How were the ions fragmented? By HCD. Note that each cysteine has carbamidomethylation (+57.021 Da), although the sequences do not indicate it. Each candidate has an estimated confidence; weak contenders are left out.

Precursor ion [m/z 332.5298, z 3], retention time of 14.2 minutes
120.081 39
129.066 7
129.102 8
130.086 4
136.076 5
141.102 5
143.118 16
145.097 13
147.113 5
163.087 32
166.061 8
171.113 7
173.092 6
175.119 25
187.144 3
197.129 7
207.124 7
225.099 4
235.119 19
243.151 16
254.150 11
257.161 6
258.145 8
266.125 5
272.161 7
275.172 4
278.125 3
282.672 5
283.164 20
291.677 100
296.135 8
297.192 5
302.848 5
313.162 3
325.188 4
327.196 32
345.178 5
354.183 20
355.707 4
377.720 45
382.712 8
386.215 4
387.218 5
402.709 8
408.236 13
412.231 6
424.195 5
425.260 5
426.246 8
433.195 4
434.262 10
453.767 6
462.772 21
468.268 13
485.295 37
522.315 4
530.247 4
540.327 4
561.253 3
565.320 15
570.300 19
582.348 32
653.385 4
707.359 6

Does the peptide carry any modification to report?
Negative.

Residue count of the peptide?
Residue count: 10.

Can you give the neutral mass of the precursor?
994.568 Da, calculated as (m/z − 1.00728) × 3.

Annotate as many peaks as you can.
175.119 y1 +R | 485.295 y4 +PGR | 243.151 y4 2+ | 582.348 y5 +P | 291.677 y5 2+ | 653.385 y6 +A | 327.196 y6 2+ | 377.720 y7 2+ +T | 434.262 y8 2+ +L | 462.772 y9 2+ +G | 129.066 b2 +AG | 468.268 y4-NH3 | 565.320 y5-NH3 | 283.164 y5-NH3 2+ | 425.260 y8-H2O 2+ | 453.767 y9-H2O 2+ | 325.188 b4-H2O | 143.118 int. GL-CO | 145.097 int. TA-CO | 171.113 int. GL | 173.092 int. TA | 254.150 int. GLT-H2O | 272.161 int. GLT | 408.236 int. PPGR

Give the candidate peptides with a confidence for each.
AGLTAPPGRR
Certainty: confident, 99%
Alternative assignments: none in contention

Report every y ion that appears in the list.
y1, y4, y5, y6, y7, y8 and y9.

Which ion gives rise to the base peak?
m/z 291.677 corresponds to y5 2+, i.e. the last 5 residues (PPGRR), charge 2+.